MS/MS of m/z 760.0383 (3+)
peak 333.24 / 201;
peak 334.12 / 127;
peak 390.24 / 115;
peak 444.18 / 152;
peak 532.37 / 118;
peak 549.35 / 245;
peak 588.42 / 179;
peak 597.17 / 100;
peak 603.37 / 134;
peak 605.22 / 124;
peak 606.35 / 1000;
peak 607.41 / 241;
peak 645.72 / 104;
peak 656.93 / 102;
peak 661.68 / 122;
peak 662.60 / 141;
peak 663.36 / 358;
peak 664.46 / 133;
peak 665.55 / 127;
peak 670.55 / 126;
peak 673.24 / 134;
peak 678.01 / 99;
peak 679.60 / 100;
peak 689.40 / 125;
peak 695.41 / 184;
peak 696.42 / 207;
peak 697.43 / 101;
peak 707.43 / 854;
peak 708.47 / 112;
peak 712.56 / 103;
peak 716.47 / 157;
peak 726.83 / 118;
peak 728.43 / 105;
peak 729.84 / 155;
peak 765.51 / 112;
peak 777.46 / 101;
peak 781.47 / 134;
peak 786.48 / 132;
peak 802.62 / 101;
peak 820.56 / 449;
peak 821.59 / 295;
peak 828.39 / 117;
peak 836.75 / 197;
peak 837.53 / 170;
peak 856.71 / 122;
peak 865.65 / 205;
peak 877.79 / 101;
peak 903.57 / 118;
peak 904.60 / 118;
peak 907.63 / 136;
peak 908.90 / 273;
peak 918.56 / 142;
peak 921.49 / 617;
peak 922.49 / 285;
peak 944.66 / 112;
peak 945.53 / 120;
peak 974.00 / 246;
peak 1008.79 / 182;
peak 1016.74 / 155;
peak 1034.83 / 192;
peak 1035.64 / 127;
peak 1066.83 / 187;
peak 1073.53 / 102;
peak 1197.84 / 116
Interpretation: [Carbamidomethyl]-QSNSKYAASSYLTLTGSEWK
Posterior probability: 45%
Runners-up: QSNSK[Carbamidomethyl]YAASSYLTLTGSEWK, 15%
Observed mass: 2277.093 Da
Explained peaks for the first candidate: y5 at 606.35; y6 at 707.43; y8 at 921.49; y7 at 820.56; y7 isotope at 821.59; y8 isotope at 922.49; y4 at 549.35; y5 isotope at 607.41; b16^2+ at 865.65; y2 at 333.24; b19^2+ at 1066.83; b13^2+ at 729.84; b14^2+ at 786.48; b12-H2O^2+ at 670.55; y6-H2O at 689.40; b10-H2O^2+ or y4-NH3 at 532.37; b6 at 765.51; y6 isotope at 708.47; b12^2+ at 679.60

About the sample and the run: Sample origin: Ovis aries. Recorded for this sample: strain: Ile-de-France; material: granulosa cells from preovulatory follicles; fraction: gel band 3. The protein sample was treated with trypsin for digestion. Instrument used: LTQ Orbitrap Velos. Fragments were measured at unit resolution, so match them within 0.5 m/z.